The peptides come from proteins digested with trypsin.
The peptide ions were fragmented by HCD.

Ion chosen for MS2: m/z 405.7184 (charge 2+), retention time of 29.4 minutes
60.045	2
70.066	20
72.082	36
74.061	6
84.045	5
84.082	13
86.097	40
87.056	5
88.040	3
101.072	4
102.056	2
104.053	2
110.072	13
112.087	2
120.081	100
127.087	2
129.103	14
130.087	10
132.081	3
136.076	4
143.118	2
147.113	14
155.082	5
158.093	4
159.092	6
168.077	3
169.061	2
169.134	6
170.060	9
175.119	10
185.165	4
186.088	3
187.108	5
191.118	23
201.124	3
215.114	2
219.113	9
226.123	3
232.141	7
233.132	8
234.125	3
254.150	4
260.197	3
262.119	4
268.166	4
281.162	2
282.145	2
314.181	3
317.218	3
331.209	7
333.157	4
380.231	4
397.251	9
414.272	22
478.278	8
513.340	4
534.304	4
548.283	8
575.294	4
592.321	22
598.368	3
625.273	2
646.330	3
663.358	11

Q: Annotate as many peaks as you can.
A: {"Imm-V": 72.082, "Imm-N": 87.056, "Imm-R-NH3": 112.087, "Imm-F": 120.081, "y1-NH3": 158.093, "y1": 175.119, "int. AN": 186.088, "a2": 191.118, "y2-NH3": 215.114, "b2": 219.113, "y2": 232.141, "int. NF-CO": 234.125, "int. NF": 262.119, "y3-NH3": 314.181, "y3": 331.209, "b3": 333.157, "y4": 478.278, "y5-NH3": 575.294, "y5": 592.321, "y6-NH3": 646.330, "y6": 663.358}

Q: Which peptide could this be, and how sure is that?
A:
1. FANFVGR, 0.99

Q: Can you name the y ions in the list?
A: y1, y2, y3, y4, y5 and y6.

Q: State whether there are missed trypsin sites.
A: Zero missed sites.